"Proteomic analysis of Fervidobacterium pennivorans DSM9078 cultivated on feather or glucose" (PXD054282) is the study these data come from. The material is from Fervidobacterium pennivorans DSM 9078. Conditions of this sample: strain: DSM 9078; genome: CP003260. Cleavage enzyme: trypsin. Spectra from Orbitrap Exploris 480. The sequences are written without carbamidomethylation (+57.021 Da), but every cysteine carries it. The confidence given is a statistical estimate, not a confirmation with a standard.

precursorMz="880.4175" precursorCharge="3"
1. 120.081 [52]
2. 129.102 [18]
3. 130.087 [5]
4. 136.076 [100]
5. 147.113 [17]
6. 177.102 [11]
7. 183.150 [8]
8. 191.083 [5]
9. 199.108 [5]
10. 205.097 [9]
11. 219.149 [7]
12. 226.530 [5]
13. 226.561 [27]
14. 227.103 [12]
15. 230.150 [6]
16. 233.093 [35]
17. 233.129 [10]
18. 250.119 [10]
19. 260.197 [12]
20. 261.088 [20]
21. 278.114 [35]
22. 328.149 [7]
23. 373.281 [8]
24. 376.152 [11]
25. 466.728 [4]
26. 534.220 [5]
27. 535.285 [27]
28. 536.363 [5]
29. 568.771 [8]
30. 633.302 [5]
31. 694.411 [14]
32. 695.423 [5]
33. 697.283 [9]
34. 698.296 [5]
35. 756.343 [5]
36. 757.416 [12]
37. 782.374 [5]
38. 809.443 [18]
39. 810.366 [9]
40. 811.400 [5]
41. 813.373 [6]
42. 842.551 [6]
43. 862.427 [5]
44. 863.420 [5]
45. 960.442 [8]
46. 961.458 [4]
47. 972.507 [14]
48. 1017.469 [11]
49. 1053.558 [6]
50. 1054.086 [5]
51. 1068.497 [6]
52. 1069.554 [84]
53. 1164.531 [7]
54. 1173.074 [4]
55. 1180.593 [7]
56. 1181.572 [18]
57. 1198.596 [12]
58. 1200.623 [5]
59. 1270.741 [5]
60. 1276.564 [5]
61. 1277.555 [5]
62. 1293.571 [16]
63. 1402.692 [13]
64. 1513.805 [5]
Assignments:
- y1 +K, 147.113
- y2 +L, 260.197
- y3 +L, 373.281
- y6 +SAY, 694.411
- y7 +D, 809.443
- y8 +Y, 972.507
- y9 +P, 1069.554
- y9 2+, 535.285
- y10 +E, 1198.596
- y12 +GF, 1402.692
- y21 2+, 1181.572
- b2 +YN, 278.114
- y1-H2O, 129.102
- y1-NH3, 130.087
- y10-H2O, 1180.593
- b2-NH3, 261.088
- b12-H2O, 1276.564
- b12-NH3, 1277.555
- a2, 250.119
- internal-GF-CO, 177.102
- internal-PE-CO, 199.108
- internal-GF, 205.097
- internal-PE, 227.103
- internal-TK, 230.150
- internal-PET, 328.149
- internal-PYD, 376.152
- internal-PYDSA, 534.220
- internal-PYDSAY, 697.283
- immonium F, 120.081
- immonium Y, 136.076
Sequences that fit:
#1 YNPETKEGNGFGFEPYDSAYLLK, probability 99%
Modified residues: none | Error: +3.0 ppm | Intensity explained: 68% | Bonds covered: 10 of 22 | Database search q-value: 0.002 | Source protein: Glycogen synthase (glgA, H9UAQ9) | Location: 414-436 | Organism: Fervidobacterium pennivorans | Neutral mass: 2638.231 Da | Peptide ends: one end was not made by the enzyme